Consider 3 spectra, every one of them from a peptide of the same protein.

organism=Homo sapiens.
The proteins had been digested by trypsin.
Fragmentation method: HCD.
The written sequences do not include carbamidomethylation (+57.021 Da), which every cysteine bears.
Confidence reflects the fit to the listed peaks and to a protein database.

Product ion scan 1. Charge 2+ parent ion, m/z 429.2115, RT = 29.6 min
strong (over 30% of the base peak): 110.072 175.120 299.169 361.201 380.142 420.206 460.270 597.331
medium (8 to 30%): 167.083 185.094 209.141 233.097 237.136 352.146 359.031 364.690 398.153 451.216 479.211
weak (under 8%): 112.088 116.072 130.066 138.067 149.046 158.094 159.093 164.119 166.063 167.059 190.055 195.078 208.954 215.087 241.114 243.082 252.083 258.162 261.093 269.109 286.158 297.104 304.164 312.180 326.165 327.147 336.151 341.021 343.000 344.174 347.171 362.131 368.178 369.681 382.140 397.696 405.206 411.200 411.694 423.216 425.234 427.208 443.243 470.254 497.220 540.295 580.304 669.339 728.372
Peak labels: [(175.120, "y1"), (361.201, "y2"), (460.270, "y3"), (597.331, "y4"), (299.169, "y4 2+"), (728.372, "y5"), (364.690, "y5 2+"), (261.093, "b2"), (398.153, "b3"), (497.220, "b4"), (158.094, "y1-NH3"), (344.174, "y2-NH3"), (443.243, "y3-NH3"), (580.304, "y4-NH3"), (243.082, "b2-H2O"), (380.142, "b3-H2O"), (479.211, "b4-H2O"), (233.097, "a2"), (420.206, "p-H2O 2+"), (209.141, "internal HV-CO"), (237.136, "internal HV"), (241.114, "internal MH-CO"), (258.162, "internal VW-CO"), (269.109, "internal MH"), (286.158, "internal VW"), (368.178, "internal MHV"), (423.216, "internal HVW"), (110.072, "imm(H)"), (112.088, "imm(R-NH3)"), (159.093, "imm(W)")]
Best candidate: EMHVWR, very high

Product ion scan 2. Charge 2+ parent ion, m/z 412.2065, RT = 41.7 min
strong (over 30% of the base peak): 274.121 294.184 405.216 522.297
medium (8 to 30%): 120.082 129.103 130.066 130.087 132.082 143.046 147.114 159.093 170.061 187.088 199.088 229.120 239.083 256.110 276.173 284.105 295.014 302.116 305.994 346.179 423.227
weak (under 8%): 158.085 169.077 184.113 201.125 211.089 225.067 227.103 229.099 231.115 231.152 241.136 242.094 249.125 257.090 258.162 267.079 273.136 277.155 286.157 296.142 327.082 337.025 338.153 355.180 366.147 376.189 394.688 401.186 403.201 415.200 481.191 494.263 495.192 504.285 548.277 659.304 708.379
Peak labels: [(147.114, "y1"), (294.184, "y2"), (423.227, "y3"), (522.297, "y4"), (708.379, "y5"), (302.116, "b2"), (401.186, "b3"), (129.103, "y1-H2O"), (130.087, "y1-NH3"), (276.173, "y2-H2O"), (277.155, "y2-NH3"), (405.216, "y3-H2O"), (504.285, "y4-H2O"), (346.179, "y5-NH3 2+"), (284.105, "b2-H2O"), (274.121, "a2"), (403.201, "p-H2O 2+"), (201.125, "internal VE-CO"), (229.120, "internal VE"), (258.162, "internal WV-CO"), (286.157, "internal WV"), (376.189, "internal VEF"), (415.200, "internal WVE"), (120.082, "imm(F)"), (159.093, "imm(W)")]
Best candidate: N[Deamidated]WVEFK, very high

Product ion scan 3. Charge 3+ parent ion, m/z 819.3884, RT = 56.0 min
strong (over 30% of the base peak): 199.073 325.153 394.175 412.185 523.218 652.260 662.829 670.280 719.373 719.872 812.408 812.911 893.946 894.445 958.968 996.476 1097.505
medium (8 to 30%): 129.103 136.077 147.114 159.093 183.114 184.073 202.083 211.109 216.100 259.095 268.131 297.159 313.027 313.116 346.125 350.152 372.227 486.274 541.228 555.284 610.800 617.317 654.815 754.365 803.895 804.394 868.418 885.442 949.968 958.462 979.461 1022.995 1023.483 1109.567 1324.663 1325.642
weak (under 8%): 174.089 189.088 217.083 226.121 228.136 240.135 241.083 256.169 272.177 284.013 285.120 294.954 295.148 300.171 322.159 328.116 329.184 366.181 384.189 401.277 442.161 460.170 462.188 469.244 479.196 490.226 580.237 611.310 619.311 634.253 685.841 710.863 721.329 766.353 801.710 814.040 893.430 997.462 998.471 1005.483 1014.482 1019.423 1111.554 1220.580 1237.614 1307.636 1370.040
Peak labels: [(147.114, "y1"), (372.227, "y4"), (486.274, "y5"), (617.317, "y6"), (754.365, "y7"), (868.418, "y8"), (996.476, "y9"), (1109.567, "y10"), (555.284, "y10 2+"), (1237.614, "y11"), (619.311, "y11 2+"), (1324.663, "y12"), (662.829, "y12 2+"), (719.373, "y13 2+"), (812.408, "y14 2+"), (893.946, "y15 2+"), (958.462, "y16 2+"), (1022.995, "y17 2+"), (211.109, "b2"), (268.131, "b3"), (325.153, "b4"), (412.185, "b5"), (541.228, "b6"), (670.280, "b7"), (1019.423, "b9"), (129.103, "y1-H2O"), (469.244, "y5-NH3"), (979.461, "y9-NH3"), (490.226, "y9-NH3 2+"), (1220.580, "y11-NH3"), (610.800, "y11-NH3 2+"), (1307.636, "y12-NH3"), (710.863, "y13-NH3 2+"), (803.895, "y14-NH3 2+"), (885.442, "y15-NH3 2+"), (949.968, "y16-NH3 2+"), (1014.482, "y17-NH3 2+"), (394.175, "b5-H2O"), (523.218, "b6-H2O"), (652.260, "b7-H2O"), (183.114, "a2"), (240.135, "a3"), (297.159, "a4"), (384.189, "a5"), (184.073, "internal GGS-H2O"), (189.088, "internal SE-CO"), (199.073, "internal SE-H2O"), (202.083, "internal GGS"), (216.100, "internal SQ"), (217.083, "internal SE"), (226.121, "internal GPA"), (241.083, "internal EE-H2O"), (259.095, "internal EE"), (272.177, "internal WL-CO"), (300.171, "internal WL"), (322.159, "internal YW-CO"), (328.116, "internal SEE-H2O"), (329.184, "internal LSQ"), (346.125, "internal SEE"), (350.152, "internal YW"), (479.196, "internal EYW"), (136.077, "imm(Y)"), (159.093, "imm(W)"), (719.872, "y13 2+ M+1"), (804.394, "y14-NH3 2+ M+1"), (812.911, "y14 2+ M+1"), (894.445, "y15 2+ M+1"), (958.968, "y16 2+ M+1")]
Best candidate: [Gln->pyro-Glu]-QVGGSEEYWLSQIQNHMNGPAK, very high

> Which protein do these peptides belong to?
Activity-regulated cytoskeleton-associated protein (ARC, Q7LC44).

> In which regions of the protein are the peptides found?
EMHVWR (112-117), QVGGSEEYWLSQIQNHMNGPAK (230-251), NWVEFK (263-268).

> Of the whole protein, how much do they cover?
9% (34 of 396 residues).